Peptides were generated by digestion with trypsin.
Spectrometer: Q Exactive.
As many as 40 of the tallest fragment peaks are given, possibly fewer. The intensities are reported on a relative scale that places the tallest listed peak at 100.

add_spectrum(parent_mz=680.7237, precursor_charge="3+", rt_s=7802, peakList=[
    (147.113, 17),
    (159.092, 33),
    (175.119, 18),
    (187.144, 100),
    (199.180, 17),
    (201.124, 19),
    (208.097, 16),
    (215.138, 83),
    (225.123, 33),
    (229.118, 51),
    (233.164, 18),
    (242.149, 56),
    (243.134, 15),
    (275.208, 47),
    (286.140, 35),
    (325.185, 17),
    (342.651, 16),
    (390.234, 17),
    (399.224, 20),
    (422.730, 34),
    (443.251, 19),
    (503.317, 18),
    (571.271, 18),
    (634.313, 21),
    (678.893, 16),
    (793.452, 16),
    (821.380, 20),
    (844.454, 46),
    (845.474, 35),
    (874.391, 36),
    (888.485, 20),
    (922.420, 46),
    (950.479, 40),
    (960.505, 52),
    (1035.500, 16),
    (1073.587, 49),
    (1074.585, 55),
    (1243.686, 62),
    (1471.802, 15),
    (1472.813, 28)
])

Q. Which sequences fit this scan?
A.
1. LQTIIDLGLLDDQVIDKK (99%)

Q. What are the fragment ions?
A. 147.113 y1, 225.123 b2-NH3, 242.149 b2, 275.208 y2, 286.140 int(DLG), 325.185 b3-H2O, 390.234 y3, 399.224 int(IDLG), 443.251 int(TIID), 503.317 y4, 678.893 y12²⁺, 845.474 y7, 960.505 y8, 1073.587 y9, 1074.585 y9 M+1, 1243.686 y11, 1471.802 y13